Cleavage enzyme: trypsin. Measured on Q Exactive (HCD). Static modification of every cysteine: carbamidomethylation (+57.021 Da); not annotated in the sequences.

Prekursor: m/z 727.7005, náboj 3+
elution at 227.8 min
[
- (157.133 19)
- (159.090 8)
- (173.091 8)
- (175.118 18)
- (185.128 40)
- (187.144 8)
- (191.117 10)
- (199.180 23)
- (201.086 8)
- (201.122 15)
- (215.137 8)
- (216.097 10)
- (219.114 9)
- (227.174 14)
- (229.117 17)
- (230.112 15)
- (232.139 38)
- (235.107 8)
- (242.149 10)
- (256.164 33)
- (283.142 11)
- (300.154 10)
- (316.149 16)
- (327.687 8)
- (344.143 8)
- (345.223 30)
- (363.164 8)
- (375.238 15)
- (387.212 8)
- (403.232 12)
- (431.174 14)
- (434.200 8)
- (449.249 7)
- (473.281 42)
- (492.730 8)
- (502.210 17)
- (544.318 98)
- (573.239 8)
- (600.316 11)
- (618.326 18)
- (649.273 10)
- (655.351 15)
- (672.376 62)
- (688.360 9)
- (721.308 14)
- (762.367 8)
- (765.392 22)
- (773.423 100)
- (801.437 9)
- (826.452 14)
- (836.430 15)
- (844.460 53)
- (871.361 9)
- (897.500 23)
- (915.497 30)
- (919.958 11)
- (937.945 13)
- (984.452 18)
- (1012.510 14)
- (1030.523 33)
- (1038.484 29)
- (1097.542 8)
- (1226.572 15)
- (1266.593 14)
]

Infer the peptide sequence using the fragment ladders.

The precursor's neutral mass is 2180.080 Da, given m/z 727.7005 and charge 3+.

Series: y; read from: C-terminus; start: water plus a proton (19.018):
y1 175.118: +156.100 = R
y2 232.139: +57.021 = G
y3 345.223: +113.084 = L/I
y4 473.281: +128.058 = Q
y5 544.318: +71.037 = A
y6 672.376: +128.058 = Q
y7 773.423: +101.047 = T
y8 844.460: +71.037 = A
y9 915.497: +71.037 = A
y10 1030.523: +115.026 = D
Last y ion to MH+: 1150.56 = an unresolved gap

Beginning at a proton (1.007), read the b ions from the N-terminus:
b2 185.128: +184.121 = a gap that may be A + L/I (this step gives no order)
b3 256.164: +71.036 = A
b4 403.232: +147.068 = F
b6 618.326: +215.094 = a gap that may be N + T, or Q + S (this step gives no order)
b7 765.392: +147.066 = F
b8 836.430: +71.038 = A
b10 1038.484: +202.054 = a gap that may be D + S (this step gives no order)
b12 1266.593: +228.109 = a gap that may be D + L/I, or E + V, or M + P (this step gives no order)

From b 1038.484, y 1030.523 and the neutral mass: 113.09 = L/I

These steps get as far as {184.121}AF{215.094}FA{202.054}LDAATQAQLGR, leaving the gaps open. Read L as L or I.

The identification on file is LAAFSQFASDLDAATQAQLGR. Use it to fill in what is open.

184.121 Da is LA, whose residues add up to 184.121.
215.094 Da is SQ, whose residues add up to 215.091.
202.054 Da is SD, whose residues add up to 202.059.
Calculated mass 2180.086 Da; observed 2180.080 Da.

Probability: 99%
What each peak is: 157.133 = a2, 173.091 = int AT, 175.118 = y1, 185.128 = b2, 191.117 = int AF-CO, 201.122 = int DL-CO, 216.097 = int SQ, 219.114 = int AF, 229.117 = int DL, 230.112 = int TQ, 232.139 = y2, 235.107 = int FS, 242.149 = int QL, 256.164 = b3, 300.154 = int LDA, 316.149 = int SDL, 344.143 = int DLD, 345.223 = y3, 363.164 = int FSQ, 375.238 = a4, 387.212 = y7^2, 403.232 = b4, 431.174 = int SDLD, 434.200 = int AFSQ, 449.249 = y9-H2O^2, 473.281 = y4, 544.318 = y5, 600.316 = b6-H2O, 618.326 = b6, 655.351 = y6-NH3, 672.376 = y6, 765.392 = b7, 773.423 = y7, 826.452 = y8-H2O, 836.430 = b8, 844.460 = y8, 915.497 = y9, 1012.510 = y10-H2O, 1030.523 = y10, 1038.484 = b10, 1266.593 = b12